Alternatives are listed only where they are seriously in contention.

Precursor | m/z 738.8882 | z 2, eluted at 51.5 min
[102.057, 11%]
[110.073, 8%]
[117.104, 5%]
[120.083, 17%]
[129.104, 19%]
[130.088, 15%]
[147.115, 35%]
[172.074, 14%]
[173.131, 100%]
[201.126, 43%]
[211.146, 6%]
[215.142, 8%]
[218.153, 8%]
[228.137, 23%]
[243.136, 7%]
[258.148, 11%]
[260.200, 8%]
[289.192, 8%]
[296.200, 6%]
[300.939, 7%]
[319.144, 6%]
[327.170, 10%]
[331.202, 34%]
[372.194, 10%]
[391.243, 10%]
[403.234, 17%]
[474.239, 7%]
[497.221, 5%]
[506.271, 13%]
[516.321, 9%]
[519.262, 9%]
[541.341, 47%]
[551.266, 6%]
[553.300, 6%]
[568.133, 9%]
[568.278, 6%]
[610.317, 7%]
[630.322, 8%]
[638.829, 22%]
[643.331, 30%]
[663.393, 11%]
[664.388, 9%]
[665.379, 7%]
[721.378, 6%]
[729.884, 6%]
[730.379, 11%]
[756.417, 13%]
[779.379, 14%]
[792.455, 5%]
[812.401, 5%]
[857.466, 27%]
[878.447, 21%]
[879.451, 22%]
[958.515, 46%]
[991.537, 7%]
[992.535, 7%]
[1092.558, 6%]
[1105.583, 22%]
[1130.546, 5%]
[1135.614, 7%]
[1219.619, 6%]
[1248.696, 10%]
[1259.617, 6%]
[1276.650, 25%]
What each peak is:
- 147.115: y1 +K
- 260.200: y2 +L
- 391.243: y3 +M
- 506.271: y4 +D
- 643.331: y5 +H
- 756.417: y6 +I
- 857.466: y7 +T
- 958.515: y8 +T
- 1105.583: y9 +F
- 553.300: y9++
- 1219.619: y10 +N
- 610.317: y10++
- 1276.650: y11 +G
- 638.829: y11++
- 201.126: b2 +SL
- 258.148: b3 +G
- 372.194: b4 +N
- 519.262: b5 +F
- 129.104: y1-H2O
- 130.088: y1-NH3
- 1259.617: y11-NH3
- 630.322: y11-NH3++
- 173.131: a2
- 729.884: precursor-H2O++
- 730.379: precursor-NH3++
- 172.074: internal GN
- 215.142: internal TI
- 319.144: internal GNF
- 497.221: internal IHDM
- 110.073: immonium H
- 120.083: immonium F
Shortlist:
1. SLGNFTTIHDMLK (confident)
Modifications: none
Monoisotopic mass: 1475.7442 Da
Precursor error: +11.9 ppm
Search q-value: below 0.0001
Observed mass: 1475.762 Da
Residues the ladder does not order: S1-L2
Probable co-eluting peptide: LGEHNIDVLEGNEQFINAAK/3 at m/z 737.71, with y2 218.153, y3 289.192, y4 403.234, y5 516.321, b5 551.266, y6 663.393, b7 779.379, b8 878.447, b9 991.537

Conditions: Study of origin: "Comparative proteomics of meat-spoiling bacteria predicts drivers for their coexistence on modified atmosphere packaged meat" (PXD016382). Recorded for this sample: material: bacterial cells; medium: meat simulation medium; time: exponential growth phase. For digestion, trypsin was used. Instrument: Q Exactive HF-X, HCD.